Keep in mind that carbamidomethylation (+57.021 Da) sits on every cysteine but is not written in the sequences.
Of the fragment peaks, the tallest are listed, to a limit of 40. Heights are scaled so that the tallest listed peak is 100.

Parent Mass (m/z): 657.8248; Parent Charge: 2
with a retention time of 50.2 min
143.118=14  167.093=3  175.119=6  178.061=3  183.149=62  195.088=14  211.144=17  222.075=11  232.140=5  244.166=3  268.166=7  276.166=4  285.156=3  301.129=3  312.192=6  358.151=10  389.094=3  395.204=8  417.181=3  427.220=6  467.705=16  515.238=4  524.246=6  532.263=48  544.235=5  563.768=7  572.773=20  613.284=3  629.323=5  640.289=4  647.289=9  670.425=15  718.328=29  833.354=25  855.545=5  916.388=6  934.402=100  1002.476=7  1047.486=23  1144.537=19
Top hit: GLPITDADHYGR
Estimated confidence: near certain, 99%
PTMs: none
Molecular formula: C57H87N17O19
Precursor error: -1.0 ppm
Matched intensity: 84%
Backbone bonds with an ion: 10 of 11
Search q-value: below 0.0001
From protein: NAD(P)H-quinone oxidoreductase subunit U, chloroplastic (KK1_032821, A0A151RST6)
Species: Cajanus cajan
Fragment assignments: 175.119 (y1), 232.140 (y2), 395.204 (y3), 532.263 (y4), 647.289 (y5), 718.328 (y6), 833.354 (y7), 417.181 (y7 2+), 934.402 (y8), 467.705 (y8 2+), 1047.486 (y9), 524.246 (y9 2+), 1144.537 (y10), 572.773 (y10 2+), 268.166 (b3), 515.238 (y4-NH3), 916.388 (y8-H2O), 563.768 (y10-H2O 2+), 143.118 (a2), 183.149 (internal LP-CO), 211.144 (internal LP), 301.129 (internal HY), 312.192 (internal PIT), 358.151 (internal HYG), 427.220 (internal PITD), 613.284 (internal PITDAD)

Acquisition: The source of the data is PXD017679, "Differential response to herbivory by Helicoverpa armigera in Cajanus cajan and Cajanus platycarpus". Sample source (organism): Cajanus cajan. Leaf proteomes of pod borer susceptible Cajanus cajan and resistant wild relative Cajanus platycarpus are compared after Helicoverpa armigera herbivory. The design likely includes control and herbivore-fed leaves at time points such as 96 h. Cleaved with trypsin. Note that the instrument was Q Exactive HF.